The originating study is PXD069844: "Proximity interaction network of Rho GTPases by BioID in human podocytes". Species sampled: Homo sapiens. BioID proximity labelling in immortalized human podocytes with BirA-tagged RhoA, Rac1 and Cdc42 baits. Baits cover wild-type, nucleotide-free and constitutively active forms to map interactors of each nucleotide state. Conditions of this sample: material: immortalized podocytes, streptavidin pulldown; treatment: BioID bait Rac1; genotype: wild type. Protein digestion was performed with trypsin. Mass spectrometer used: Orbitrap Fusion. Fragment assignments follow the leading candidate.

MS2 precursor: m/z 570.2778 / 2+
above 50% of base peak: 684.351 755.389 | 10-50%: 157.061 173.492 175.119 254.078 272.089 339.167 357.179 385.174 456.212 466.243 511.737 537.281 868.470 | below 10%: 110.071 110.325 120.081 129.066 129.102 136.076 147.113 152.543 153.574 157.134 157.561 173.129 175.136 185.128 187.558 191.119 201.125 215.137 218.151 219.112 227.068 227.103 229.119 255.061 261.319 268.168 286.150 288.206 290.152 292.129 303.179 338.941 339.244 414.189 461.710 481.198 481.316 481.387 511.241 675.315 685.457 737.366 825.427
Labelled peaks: 120.081 is Imm-F | 129.066 is a1 | 136.076 is Imm-Y | 157.061 is b1 | 157.134 is IA-CO internal | 175.119 is y1 | 185.128 is IA internal | 191.119 is AF-CO internal | 201.125 is DI-CO internal | 219.112 is AF internal | 229.119 is DI internal | 254.078 is b2-H2O | 255.061 is b2-NH3 | 272.089 is b2 | 286.150 is y2-NH3 | 290.152 is AFA internal | 292.129 is YQ internal | 303.179 is y2 | 357.179 is a3 | 385.174 is b3 | 456.212 is b4 | 466.243 is y3 | 537.281 is y4 | 684.351 is y5 | 755.389 is y6 | 868.470 is y7
Sequences that fit:
1) (+27.99)-QDIAFAYQR | fairly high
Mods: formylation on the N-terminus; Calculated mass: 1138.5407 Da; Precursor mass error: +0.3 ppm; Matched intensity: 73%; Bond coverage: 8 of 8; Source protein: Annexin A2 (ANXA2, P07355); Location: 69-77; Neutral mass: 1138.541 Da; Residues the ladder does not order: none